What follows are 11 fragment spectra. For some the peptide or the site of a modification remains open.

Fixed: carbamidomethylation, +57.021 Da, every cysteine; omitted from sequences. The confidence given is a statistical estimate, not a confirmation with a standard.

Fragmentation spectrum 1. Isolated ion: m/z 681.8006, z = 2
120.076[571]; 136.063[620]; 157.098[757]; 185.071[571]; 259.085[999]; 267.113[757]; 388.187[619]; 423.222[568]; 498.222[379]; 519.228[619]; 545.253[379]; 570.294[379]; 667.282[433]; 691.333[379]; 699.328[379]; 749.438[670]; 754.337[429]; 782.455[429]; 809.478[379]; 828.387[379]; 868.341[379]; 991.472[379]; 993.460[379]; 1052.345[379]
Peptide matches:
  M[Oxidation]TGQTEEFFEK: 0.90
Elemental formula: C59H87N13O22S | Matched intensity: 14% | Order taken from the database: M1-T5, F9-K11
Identified fragments:
120.076[571] ?; 136.063[620] ?; 157.098[757] ?; 185.071[571] ?; 259.085[999] ?; 267.113[757] ?; 388.187[619] ?; 423.222[568] y3; 498.222[379] ?; 519.228[619] ?; 545.253[379] ?; 570.294[379] y4; 667.282[433] ?; 691.333[379] ?; 699.328[379] y5; 749.438[670] ?; 754.337[429] ?; 782.455[429] ?; 809.478[379] ?; 828.387[379] y6; 868.341[379] ?; 991.472[379] ?; 993.460[379] ?; 1052.345[379] ?

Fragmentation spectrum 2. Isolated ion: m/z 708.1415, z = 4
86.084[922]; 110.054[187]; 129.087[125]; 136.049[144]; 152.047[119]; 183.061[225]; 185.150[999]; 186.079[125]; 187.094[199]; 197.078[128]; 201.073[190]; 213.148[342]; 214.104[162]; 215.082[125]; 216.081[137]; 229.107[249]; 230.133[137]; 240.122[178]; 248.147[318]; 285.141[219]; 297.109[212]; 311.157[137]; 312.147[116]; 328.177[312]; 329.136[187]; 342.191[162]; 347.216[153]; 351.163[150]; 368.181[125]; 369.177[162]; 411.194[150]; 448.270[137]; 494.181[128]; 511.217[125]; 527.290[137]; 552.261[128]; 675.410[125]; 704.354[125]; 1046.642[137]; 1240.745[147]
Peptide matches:
  LVEANVDVIVIDTAHGHSQGVLNTVTK: 0.60
  none of these: 0.40
Identified fragments:
86.084[922] ?; 110.054[187] ?; 129.087[125] ?; 136.049[144] ?; 152.047[119] ?; 183.061[225] ?; 185.150[999] ?; 186.079[125] ?; 187.094[199] ?; 197.078[128] ?; 201.073[190] ?; 213.148[342] ?; 214.104[162] ?; 215.082[125] ?; 216.081[137] ?; 229.107[249] ?; 230.133[137] ?; 240.122[178] ?; 248.147[318] ?; 285.141[219] ?; 297.109[212] ?; 311.157[137] ?; 312.147[116] ?; 328.177[312] ?; 329.136[187] ?; 342.191[162] ?; 347.216[153] ?; 351.163[150] ?; 368.181[125] ?; 369.177[162] ?; 411.194[150] ?; 448.270[137] y4; 494.181[128] ?; 511.217[125] ?; 527.290[137] b5; 552.261[128] ?; 675.410[125] y6; 704.354[125] ?; 1046.642[137] ?; 1240.745[147] ?

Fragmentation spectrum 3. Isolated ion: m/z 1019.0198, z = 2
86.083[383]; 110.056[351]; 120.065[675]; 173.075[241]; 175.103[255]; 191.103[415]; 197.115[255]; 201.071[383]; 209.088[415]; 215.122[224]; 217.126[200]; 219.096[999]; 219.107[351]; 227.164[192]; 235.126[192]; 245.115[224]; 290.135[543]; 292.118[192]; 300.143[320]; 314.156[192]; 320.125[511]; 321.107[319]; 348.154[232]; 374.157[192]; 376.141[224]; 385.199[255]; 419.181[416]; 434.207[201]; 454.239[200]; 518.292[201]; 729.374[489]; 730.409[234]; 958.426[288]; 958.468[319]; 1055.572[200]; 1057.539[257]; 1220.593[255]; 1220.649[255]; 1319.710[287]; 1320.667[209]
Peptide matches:
  AFAELADVYVNDAFGAAHR: 0.60
  none of these: 0.40
Identified fragments:
86.083[383] ?; 110.056[351] ?; 120.065[675] ?; 173.075[241] ?; 175.103[255] ?; 191.103[415] ?; 197.115[255] ?; 201.071[383] ?; 209.088[415] ?; 215.122[224] ?; 217.126[200] ?; 219.096[999] ?; 219.107[351] ?; 227.164[192] ?; 235.126[192] ?; 245.115[224] ?; 290.135[543] ?; 292.118[192] ?; 300.143[320] ?; 314.156[192] ?; 320.125[511] ?; 321.107[319] ?; 348.154[232] ?; 374.157[192] ?; 376.141[224] ?; 385.199[255] ?; 419.181[416] ?; 434.207[201] ?; 454.239[200] ?; 518.292[201] ?; 729.374[489] y7; 730.409[234] ?; 958.426[288] ?; 958.468[319] y9; 1055.572[200] ?; 1057.539[257] ?; 1220.593[255] y11; 1220.649[255] ?; 1319.710[287] ?; 1320.667[209] ?

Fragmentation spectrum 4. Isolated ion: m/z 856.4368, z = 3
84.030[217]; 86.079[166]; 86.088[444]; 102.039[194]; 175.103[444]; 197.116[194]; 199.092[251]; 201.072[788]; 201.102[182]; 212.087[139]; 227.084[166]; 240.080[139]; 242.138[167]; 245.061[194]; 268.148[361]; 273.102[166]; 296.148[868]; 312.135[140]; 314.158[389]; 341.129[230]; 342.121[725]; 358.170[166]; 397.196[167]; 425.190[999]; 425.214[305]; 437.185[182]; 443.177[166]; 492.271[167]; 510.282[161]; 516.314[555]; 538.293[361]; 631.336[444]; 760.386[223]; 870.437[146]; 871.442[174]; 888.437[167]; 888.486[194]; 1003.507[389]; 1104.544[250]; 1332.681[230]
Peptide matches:
  [Gln->pyro-Glu]-QIAELLQETPEDITDQEDLLDR: 0.60
  none of these: 0.40
Identified fragments:
84.030[217] ?; 86.079[166] ?; 86.088[444] ?; 102.039[194] ?; 175.103[444] ?; 197.116[194] ?; 199.092[251] ?; 201.072[788] ?; 201.102[182] ?; 212.087[139] ?; 227.084[166] ?; 240.080[139] ?; 242.138[167] ?; 245.061[194] ?; 268.148[361] ?; 273.102[166] ?; 296.148[868] ?; 312.135[140] ?; 314.158[389] ?; 341.129[230] ?; 342.121[725] ?; 358.170[166] ?; 397.196[167] ?; 425.190[999] ?; 425.214[305] ?; 437.185[182] ?; 443.177[166] ?; 492.271[167] ?; 510.282[161] ?; 516.314[555] y4; 538.293[361] b5; 631.336[444] y5; 760.386[223] y6; 870.437[146] y7-H2O; 871.442[174] ?; 888.437[167] y7; 888.486[194] ?; 1003.507[389] ?; 1104.544[250] ?; 1332.681[230] ?

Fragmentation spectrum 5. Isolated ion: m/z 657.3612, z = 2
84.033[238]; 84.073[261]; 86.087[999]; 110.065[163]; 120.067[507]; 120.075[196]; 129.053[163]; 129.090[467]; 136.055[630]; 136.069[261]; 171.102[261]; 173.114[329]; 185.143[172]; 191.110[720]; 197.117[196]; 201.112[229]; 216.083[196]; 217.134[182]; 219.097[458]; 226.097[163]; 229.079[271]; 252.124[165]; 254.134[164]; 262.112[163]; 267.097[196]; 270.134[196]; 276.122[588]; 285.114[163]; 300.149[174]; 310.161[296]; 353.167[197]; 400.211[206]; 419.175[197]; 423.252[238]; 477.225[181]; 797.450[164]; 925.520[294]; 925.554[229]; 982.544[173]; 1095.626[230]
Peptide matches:
  AFGLGASSLSLYK: 0.90
Elemental formula: C61H96N14O18 | Matched intensity: 6% | Order taken from the database: A1-F2, G3-A6, S7-S10, L11-K13
Identified fragments:
84.033[238] ?; 84.073[261] ?; 86.087[999] ?; 110.065[163] ?; 120.067[507] ?; 120.075[196] ?; 129.053[163] ?; 129.090[467] ?; 136.055[630] ?; 136.069[261] ?; 171.102[261] ?; 173.114[329] ?; 185.143[172] ?; 191.110[720] ?; 197.117[196] ?; 201.112[229] ?; 216.083[196] ?; 217.134[182] ?; 219.097[458] ?; 226.097[163] ?; 229.079[271] ?; 252.124[165] ?; 254.134[164] ?; 262.112[163] ?; 267.097[196] ?; 270.134[196] ?; 276.122[588] ?; 285.114[163] ?; 300.149[174] ?; 310.161[296] ?; 353.167[197] ?; 400.211[206] ?; 419.175[197] ?; 423.252[238] y3; 477.225[181] ?; 797.450[164] y7; 925.520[294] ?; 925.554[229] ?; 982.544[173] ?; 1095.626[230] y11

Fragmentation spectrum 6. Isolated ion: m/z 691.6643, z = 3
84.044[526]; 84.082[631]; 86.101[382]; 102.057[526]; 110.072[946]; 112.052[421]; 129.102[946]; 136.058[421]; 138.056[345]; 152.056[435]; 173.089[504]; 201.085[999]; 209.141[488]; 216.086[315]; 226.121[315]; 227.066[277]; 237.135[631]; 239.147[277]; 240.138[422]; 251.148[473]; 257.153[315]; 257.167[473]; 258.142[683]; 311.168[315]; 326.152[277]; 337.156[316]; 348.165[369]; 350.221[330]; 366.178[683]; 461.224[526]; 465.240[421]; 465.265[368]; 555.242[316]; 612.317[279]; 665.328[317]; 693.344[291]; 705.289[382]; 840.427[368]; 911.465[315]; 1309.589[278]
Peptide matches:
  AEVDLHVFEAKEDEADQK: 0.60
  none of these: 0.40
Identified fragments:
84.044[526] E-H2O immonium; 84.082[631] K-NH3 immonium; 86.101[382] ?; 102.057[526] E immonium; 110.072[946] H immonium; 112.052[421] ?; 129.102[946] y1-H2O; 136.058[421] ?; 138.056[345] ?; 152.056[435] ?; 173.089[504] a2; 201.085[999] b2; 209.141[488] ?; 216.086[315] ?; 226.121[315] ?; 227.066[277] ?; 237.135[631] ?; 239.147[277] ?; 240.138[422] ?; 251.148[473] ?; 257.153[315] ?; 257.167[473] ?; 258.142[683] y2-NH3; 311.168[315] ?; 326.152[277] ?; 337.156[316] ?; 348.165[369] ?; 350.221[330] int LHV; 366.178[683] int DLH; 461.224[526] ?; 465.240[421] ?; 465.265[368] ?; 555.242[316] ?; 612.317[279] ?; 665.328[317] b6; 693.344[291] ?; 705.289[382] ?; 840.427[368] ?; 911.465[315] b8; 1309.589[278] y11

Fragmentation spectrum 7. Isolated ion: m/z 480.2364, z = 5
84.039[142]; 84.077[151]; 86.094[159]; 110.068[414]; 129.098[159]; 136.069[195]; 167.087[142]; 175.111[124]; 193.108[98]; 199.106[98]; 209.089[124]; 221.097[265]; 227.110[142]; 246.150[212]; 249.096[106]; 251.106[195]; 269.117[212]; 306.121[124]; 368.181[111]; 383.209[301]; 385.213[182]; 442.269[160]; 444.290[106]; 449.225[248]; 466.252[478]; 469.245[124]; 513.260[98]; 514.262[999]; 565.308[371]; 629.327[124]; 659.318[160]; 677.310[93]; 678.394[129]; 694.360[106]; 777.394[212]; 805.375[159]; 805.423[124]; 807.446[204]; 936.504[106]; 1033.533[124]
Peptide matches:
  ERLDYQHTEKPEELVM[Oxidation]HAR: 0.60
  none of these: 0.40
Identified fragments:
84.039[142] ?; 84.077[151] ?; 86.094[159] L/I immonium; 110.068[414] ?; 129.098[159] ?; 136.069[195] ?; 167.087[142] ?; 175.111[124] ?; 193.108[98] ?; 199.106[98] ?; 209.089[124] ?; 221.097[265] ?; 227.110[142] ?; 246.150[212] ?; 249.096[106] ?; 251.106[195] ?; 269.117[212] ?; 306.121[124] ?; 368.181[111] ?; 383.209[301] y3; 385.213[182] ?; 442.269[160] ?; 444.290[106] ?; 449.225[248] ?; 466.252[478] y4-CH4SO; 469.245[124] ?; 513.260[98] ?; 514.262[999] b4; 565.308[371] ?; 629.327[124] y5; 659.318[160] b5-H2O; 677.310[93] ?; 678.394[129] ?; 694.360[106] ?; 777.394[212] a6; 805.375[159] b6; 805.423[124] ?; 807.446[204] y7-CH4SO; 936.504[106] ?; 1033.533[124] ?

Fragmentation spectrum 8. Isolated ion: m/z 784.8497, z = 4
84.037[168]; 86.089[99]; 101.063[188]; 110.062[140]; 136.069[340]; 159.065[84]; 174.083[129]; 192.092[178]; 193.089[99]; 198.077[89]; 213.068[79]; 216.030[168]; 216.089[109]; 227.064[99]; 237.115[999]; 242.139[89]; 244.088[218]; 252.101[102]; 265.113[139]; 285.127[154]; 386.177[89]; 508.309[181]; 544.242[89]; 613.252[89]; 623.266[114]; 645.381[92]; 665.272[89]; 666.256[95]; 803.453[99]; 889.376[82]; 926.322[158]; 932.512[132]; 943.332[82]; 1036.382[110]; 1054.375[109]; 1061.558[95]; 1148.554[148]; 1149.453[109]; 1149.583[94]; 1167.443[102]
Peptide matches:
  TYGTGTHNDY[Phospho]QLQDVSQSEEGTHFTIK: 0.25
  TYGTGTHNDYQLQDVS[Phospho]QSEEGTHFTIK: 0.15
  TYGT[Phospho]GTHNDYQLQDVSQSEEGTHFTIK: 0.05
  TYGTGT[Phospho]HNDYQLQDVSQSEEGTHFTIK: 0.05
  none of these: 0.50
Identified fragments for the first candidate:
84.037[168] ?; 86.089[99] ?; 101.063[188] ?; 110.062[140] ?; 136.069[340] ?; 159.065[84] ?; 174.083[129] ?; 192.092[178] ?; 193.089[99] ?; 198.077[89] ?; 213.068[79] ?; 216.030[168] ?; 216.089[109] ?; 227.064[99] ?; 237.115[999] ?; 242.139[89] ?; 244.088[218] ?; 252.101[102] ?; 265.113[139] ?; 285.127[154] ?; 386.177[89] ?; 508.309[181] y4; 544.242[89] ?; 613.252[89] ?; 623.266[114] ?; 645.381[92] y5; 665.272[89] ?; 666.256[95] ?; 803.453[99] y7; 889.376[82] ?; 926.322[158] ?; 932.512[132] ?; 943.332[82] ?; 1036.382[110] ?; 1054.375[109] ?; 1061.558[95] ?; 1148.554[148] y10; 1149.453[109] ?; 1149.583[94] ?; 1167.443[102] b20^2

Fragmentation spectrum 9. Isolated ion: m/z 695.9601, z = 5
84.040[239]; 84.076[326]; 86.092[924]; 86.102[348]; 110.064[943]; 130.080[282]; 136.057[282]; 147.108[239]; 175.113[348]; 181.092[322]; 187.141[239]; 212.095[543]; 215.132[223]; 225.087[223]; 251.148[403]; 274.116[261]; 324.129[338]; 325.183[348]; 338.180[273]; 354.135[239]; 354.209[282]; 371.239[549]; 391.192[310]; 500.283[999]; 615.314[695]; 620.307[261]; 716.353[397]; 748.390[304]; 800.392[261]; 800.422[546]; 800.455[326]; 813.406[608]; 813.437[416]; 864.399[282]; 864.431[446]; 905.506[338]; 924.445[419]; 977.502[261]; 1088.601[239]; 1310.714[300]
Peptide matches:
  TTIESHLTTTSDRITVLHADEVIEPTDEPVR: 0.60
  none of these: 0.40
Identified fragments:
84.040[239] ?; 84.076[326] ?; 86.092[924] ?; 86.102[348] ?; 110.064[943] ?; 130.080[282] ?; 136.057[282] ?; 147.108[239] ?; 175.113[348] ?; 181.092[322] ?; 187.141[239] ?; 212.095[543] ?; 215.132[223] ?; 225.087[223] ?; 251.148[403] ?; 274.116[261] ?; 324.129[338] int HAD; 325.183[348] ?; 338.180[273] int SHL; 354.135[239] ?; 354.209[282] y3-NH3; 371.239[549] y3; 391.192[310] ?; 500.283[999] y4; 615.314[695] y5; 620.307[261] ?; 716.353[397] y6; 748.390[304] ?; 800.392[261] ?; 800.422[546] ?; 800.455[326] ?; 813.406[608] y7; 813.437[416] ?; 864.399[282] ?; 864.431[446] ?; 905.506[338] ?; 924.445[419] y8-H2O; 977.502[261] ?; 1088.601[239] ?; 1310.714[300] ?

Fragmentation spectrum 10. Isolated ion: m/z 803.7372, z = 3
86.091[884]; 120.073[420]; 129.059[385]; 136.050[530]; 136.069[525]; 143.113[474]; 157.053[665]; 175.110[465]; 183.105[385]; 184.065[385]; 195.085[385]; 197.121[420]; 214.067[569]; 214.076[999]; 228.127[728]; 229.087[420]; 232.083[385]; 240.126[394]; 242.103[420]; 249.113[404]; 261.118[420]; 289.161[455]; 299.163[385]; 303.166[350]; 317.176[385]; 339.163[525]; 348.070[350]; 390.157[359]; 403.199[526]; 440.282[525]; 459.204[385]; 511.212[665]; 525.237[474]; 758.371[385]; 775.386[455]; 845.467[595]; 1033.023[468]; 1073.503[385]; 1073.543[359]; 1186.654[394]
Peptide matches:
  SSGLNNFTSAVQLLSDTDRNNR: 0.60
  none of these: 0.40
Identified fragments:
86.091[884] ?; 120.073[420] ?; 129.059[385] ?; 136.050[530] ?; 136.069[525] ?; 143.113[474] ?; 157.053[665] ?; 175.110[465] ?; 183.105[385] ?; 184.065[385] ?; 195.085[385] ?; 197.121[420] ?; 214.067[569] ?; 214.076[999] ?; 228.127[728] ?; 229.087[420] ?; 232.083[385] ?; 240.126[394] ?; 242.103[420] ?; 249.113[404] ?; 261.118[420] ?; 289.161[455] y2; 299.163[385] ?; 303.166[350] ?; 317.176[385] ?; 339.163[525] ?; 348.070[350] ?; 390.157[359] ?; 403.199[526] y3; 440.282[525] ?; 459.204[385] ?; 511.212[665] ?; 525.237[474] ?; 758.371[385] ?; 775.386[455] y6; 845.467[595] ?; 1033.023[468] y18^2; 1073.503[385] y9-NH3; 1073.543[359] ?; 1186.654[394] ?

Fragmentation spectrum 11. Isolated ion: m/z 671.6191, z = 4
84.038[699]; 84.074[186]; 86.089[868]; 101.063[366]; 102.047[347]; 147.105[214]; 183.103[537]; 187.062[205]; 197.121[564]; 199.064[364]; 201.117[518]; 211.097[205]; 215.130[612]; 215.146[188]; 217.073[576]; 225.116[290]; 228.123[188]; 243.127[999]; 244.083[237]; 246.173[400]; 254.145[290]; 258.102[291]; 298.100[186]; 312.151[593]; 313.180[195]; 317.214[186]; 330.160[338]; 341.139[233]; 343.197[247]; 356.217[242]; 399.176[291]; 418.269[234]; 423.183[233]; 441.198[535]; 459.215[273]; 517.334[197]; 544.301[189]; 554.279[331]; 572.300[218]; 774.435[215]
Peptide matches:
  IELSEIEVQLAQLSEVQDAAVTAVK: 0.90
Elemental formula: C117H199N29O42 | Matched intensity: 13% | Order taken from the database: I1-L3, S4-E5, I6-Q17, D18-A20, A23-K25
Identified fragments:
84.038[699] ?; 84.074[186] ?; 86.089[868] ?; 101.063[366] ?; 102.047[347] ?; 147.105[214] ?; 183.103[537] ?; 187.062[205] ?; 197.121[564] ?; 199.064[364] ?; 201.117[518] ?; 211.097[205] ?; 215.130[612] ?; 215.146[188] ?; 217.073[576] ?; 225.116[290] ?; 228.123[188] ?; 243.127[999] ?; 244.083[237] ?; 246.173[400] ?; 254.145[290] ?; 258.102[291] ?; 298.100[186] ?; 312.151[593] ?; 313.180[195] ?; 317.214[186] y3; 330.160[338] ?; 341.139[233] ?; 343.197[247] ?; 356.217[242] b3; 399.176[291] ?; 418.269[234] y4; 423.183[233] ?; 441.198[535] ?; 459.215[273] ?; 517.334[197] y5; 544.301[189] a5; 554.279[331] b5-H2O; 572.300[218] b5; 774.435[215] y8

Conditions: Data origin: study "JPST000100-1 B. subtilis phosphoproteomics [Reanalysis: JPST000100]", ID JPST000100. Sample: Bacillus subtilis. The digest was prepared with trypsin. The mass spectrometer was TripleTOF 5600.